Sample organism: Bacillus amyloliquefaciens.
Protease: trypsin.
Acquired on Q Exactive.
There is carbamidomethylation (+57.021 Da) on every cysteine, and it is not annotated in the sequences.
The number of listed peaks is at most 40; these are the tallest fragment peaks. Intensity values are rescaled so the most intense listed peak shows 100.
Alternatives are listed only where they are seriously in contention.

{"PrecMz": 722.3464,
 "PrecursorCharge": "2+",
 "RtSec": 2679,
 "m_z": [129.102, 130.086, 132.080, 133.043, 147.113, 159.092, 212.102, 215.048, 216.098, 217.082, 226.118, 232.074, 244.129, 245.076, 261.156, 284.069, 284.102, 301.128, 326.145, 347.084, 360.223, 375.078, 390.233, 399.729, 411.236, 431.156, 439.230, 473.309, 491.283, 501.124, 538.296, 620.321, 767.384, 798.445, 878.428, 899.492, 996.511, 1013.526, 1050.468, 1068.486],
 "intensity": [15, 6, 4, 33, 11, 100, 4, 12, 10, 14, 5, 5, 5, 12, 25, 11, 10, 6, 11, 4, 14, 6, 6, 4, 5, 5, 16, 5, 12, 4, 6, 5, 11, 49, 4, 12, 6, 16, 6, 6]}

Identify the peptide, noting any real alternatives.
  DEWNTPNNIVNK, 99%

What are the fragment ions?
129.10 = y1-H2O, 130.09 = y1-NH3, 147.11 = y1, 159.09 = Imm-W, 212.10 = int. PN, 216.10 = int. NT, 217.08 = a2, 244.13 = y2-NH3, 245.08 = b2, 261.16 = y2, 301.13 = int. WN, 326.15 = int. PNN, 360.22 = y3, 399.73 = y7^2+, 431.16 = b3, 439.23 = int. PNNI, 473.31 = y4, 538.30 = int. PNNIV, 798.45 = y7, 899.49 = y8, 996.51 = y9-NH3, 1013.53 = y9